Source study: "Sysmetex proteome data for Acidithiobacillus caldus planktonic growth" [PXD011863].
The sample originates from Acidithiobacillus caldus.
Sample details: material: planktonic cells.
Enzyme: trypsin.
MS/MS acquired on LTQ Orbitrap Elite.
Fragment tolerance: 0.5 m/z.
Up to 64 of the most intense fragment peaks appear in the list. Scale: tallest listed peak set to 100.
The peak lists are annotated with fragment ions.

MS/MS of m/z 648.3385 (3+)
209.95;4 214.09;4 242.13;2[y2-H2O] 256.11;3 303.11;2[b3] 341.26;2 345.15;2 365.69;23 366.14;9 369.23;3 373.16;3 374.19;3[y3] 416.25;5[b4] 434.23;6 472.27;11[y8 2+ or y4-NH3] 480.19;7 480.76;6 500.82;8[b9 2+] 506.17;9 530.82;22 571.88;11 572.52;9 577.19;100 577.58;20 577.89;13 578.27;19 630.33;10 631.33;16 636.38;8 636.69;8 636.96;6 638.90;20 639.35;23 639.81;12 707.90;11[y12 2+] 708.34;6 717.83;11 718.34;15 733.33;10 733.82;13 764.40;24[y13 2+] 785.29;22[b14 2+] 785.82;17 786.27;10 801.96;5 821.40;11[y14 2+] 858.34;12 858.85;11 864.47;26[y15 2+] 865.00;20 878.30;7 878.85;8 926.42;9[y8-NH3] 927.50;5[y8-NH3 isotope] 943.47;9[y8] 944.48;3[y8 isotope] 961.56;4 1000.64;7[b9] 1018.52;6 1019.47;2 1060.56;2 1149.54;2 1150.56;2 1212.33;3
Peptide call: TNSLLVRDTPEDIDNIK (probable)
Mods: none
Formula: C82H139N23O31
Calculated mass: 1942.0007 Da
Precursor mass error: -3.6 ppm
Share of listed intensity explained: 22%
Cleavages seen: 6 of 16
Observed mass: 1941.994 Da